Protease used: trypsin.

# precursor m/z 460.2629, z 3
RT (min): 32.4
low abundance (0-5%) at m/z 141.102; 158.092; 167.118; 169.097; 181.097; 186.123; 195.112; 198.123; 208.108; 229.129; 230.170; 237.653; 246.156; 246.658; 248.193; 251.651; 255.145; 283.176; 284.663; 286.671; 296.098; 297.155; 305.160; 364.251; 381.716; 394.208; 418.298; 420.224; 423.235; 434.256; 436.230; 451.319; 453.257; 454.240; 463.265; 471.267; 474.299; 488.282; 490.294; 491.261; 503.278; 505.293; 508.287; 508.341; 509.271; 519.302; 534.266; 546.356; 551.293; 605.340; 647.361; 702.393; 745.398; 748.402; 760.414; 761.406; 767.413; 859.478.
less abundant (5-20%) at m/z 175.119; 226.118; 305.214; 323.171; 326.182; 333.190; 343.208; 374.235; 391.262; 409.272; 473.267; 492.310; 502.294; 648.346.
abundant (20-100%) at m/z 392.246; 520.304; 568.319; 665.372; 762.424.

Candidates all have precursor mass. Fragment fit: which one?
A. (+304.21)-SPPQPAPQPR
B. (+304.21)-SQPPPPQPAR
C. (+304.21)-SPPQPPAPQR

(+304.21)-SQPPPPQPAR (B).

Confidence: 99%
Assignments:
  520.304 b2
  665.372 y6
  568.319 y5
  392.246 b1
  762.424 y7
  492.310 a2
  502.294 b2-H2O
  175.119 y1
  326.182 y3-NH3
  343.208 y3
  648.346 y6-NH3
  226.118 int. QP
  323.171 int. QPP
  305.214 tag ion
  333.190 y6++
  503.278 b2-NH3
  364.251 a1
  551.293 y5-NH3
  420.224 int. QPPP
  859.478 y8
  745.398 y7-NH3
  167.118 int. PP-CO
  158.092 y1-NH3
  169.097 int. PA
  471.267 y4
  284.663 y5++
  195.112 int. PP
  454.240 y4-NH3
  381.716 y7++
  229.129 y2-NH3
  491.261 int. PPQPA
  198.123 int. QP-CO
  394.208 int. PQPA
  141.102 int. PA-CO
  297.155 int. QPA
  246.156 y2
  453.257 y4-H2O